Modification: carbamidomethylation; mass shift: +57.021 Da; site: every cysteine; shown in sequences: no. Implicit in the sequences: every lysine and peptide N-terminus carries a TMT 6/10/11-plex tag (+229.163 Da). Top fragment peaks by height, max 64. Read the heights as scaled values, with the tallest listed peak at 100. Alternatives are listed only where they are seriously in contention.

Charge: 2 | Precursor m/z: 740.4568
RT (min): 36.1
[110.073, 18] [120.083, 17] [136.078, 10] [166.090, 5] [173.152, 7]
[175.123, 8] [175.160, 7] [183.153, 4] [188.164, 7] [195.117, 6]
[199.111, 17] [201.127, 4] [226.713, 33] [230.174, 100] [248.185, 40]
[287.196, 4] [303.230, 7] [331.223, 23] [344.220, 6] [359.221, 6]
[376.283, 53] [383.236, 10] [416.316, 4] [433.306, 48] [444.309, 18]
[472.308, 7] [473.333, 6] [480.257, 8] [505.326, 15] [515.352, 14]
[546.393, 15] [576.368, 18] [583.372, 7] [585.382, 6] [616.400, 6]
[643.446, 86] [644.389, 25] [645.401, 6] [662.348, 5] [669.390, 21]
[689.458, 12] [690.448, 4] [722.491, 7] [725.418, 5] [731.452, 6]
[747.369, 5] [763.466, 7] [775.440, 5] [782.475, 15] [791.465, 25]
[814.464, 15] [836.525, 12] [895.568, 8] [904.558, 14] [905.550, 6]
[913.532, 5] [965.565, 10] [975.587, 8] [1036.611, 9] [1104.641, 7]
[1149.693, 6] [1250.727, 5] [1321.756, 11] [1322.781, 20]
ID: TLAEFIAEK
Conf.: 99%
Molecular formula: C63[13C]8H116N12[15N]2O19; Theoretical neutral mass: 1478.8750 Da; Bonds covered: 8 of 8; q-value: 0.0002; Residues whose order the peaks leave open: none
Assigned peaks: 376.283 y1; 505.326 y2; 576.368 y3; 689.458 y4; 836.525 y5; 965.565 y6; 1036.611 y7; 1149.693 y8; 331.223 b1; 444.309 b2; 515.352 b3; 644.389 b4; 791.465 b5; 904.558 b6; 975.587 b7; 1104.641 b8; 303.230 a1; 416.316 a2; 616.400 a4; 763.466 a5; 731.452 precursor-H2O++; 120.083 immonium F; 230.174 intact tag; 645.401 b4 iso1; 905.550 b6 iso1

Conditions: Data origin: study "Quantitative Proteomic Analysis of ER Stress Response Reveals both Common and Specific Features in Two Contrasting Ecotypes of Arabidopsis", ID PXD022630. Organism: Arabidopsis thaliana. Sample details: material: whole seedlings. For digestion, trypsin was used. Spectra from Q Exactive, fragmentation method HCD.